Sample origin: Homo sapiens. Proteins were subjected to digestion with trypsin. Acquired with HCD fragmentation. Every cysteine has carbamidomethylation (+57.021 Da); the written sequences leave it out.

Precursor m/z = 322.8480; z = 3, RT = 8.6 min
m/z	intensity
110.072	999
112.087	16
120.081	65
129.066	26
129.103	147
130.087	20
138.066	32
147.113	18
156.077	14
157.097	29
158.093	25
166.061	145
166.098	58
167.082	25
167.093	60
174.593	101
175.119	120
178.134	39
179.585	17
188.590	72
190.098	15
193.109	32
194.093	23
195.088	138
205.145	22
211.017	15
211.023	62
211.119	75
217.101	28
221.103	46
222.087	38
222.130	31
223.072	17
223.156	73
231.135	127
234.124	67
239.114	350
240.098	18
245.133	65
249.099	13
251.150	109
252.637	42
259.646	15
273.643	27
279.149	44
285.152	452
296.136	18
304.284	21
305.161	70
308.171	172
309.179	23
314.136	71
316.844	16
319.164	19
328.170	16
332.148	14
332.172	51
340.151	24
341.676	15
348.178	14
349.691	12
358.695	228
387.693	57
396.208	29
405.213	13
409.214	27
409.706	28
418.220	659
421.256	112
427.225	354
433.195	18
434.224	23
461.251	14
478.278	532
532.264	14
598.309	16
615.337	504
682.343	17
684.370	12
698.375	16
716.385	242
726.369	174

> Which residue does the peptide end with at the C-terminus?
Arginine [R].

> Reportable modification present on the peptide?
Modifications to report: none.

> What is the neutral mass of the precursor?
Using (m/z − 1.00728) × 3, the mass is 965.522 Da.

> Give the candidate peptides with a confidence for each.
IHTHGVFR
Confidence: near certain

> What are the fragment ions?
110.072: imm. H; 112.087: imm. R-NH3; 120.081: imm. F; 129.103: GV-CO internal; 157.097: GV internal; 158.093: y1-NH3; 167.093: HG-CO internal; 175.119: y1; 195.088: HG internal; 211.119: HT-CO internal; 221.103: HT-H2O internal; 223.156: a2; 239.114: HT internal; 245.133: b4++; 251.150: b2; 273.643: b5++; 285.152: y7+++; 296.136: THG internal; 305.161: y2-NH3; 308.171: y5++; 316.844: prec-H2O+++; 349.691: y6-H2O++; 358.695: y6++; 418.220: y7-H2O++; 421.256: y3; 427.225: y7++; 433.195: HTHG internal; 461.251: y4-NH3; 478.278: y4; 598.309: y5-NH3; 615.337: y5; 698.375: y6-H2O; 716.385: y6